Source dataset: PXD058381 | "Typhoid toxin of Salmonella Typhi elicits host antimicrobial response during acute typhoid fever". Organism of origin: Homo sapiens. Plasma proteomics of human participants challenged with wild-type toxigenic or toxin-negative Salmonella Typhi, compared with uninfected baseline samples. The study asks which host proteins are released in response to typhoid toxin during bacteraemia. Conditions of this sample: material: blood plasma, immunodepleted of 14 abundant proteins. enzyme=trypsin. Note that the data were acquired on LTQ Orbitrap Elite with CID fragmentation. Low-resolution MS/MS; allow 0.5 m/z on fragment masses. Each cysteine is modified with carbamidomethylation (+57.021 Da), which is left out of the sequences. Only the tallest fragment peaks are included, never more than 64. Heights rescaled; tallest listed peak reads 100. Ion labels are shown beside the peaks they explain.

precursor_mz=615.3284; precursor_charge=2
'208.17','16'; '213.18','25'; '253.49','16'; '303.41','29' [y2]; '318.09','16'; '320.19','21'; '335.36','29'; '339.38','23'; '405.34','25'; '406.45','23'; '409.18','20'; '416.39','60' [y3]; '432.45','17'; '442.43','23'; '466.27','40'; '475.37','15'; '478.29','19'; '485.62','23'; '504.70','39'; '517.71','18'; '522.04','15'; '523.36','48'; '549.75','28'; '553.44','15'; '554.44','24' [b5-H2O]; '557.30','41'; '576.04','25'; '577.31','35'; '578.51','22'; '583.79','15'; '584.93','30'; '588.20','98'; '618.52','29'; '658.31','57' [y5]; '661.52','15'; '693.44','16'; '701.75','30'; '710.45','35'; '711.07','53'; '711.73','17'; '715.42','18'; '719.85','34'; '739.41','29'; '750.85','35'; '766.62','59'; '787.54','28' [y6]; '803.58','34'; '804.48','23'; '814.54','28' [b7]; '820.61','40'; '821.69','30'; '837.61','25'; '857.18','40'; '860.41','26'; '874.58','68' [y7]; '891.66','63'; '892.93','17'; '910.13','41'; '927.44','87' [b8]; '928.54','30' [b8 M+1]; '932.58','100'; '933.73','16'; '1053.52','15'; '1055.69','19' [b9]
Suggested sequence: (fo)-LTISEQNIQR
ID confidence: favoured, 80%
Measured neutral mass: 1228.642 Da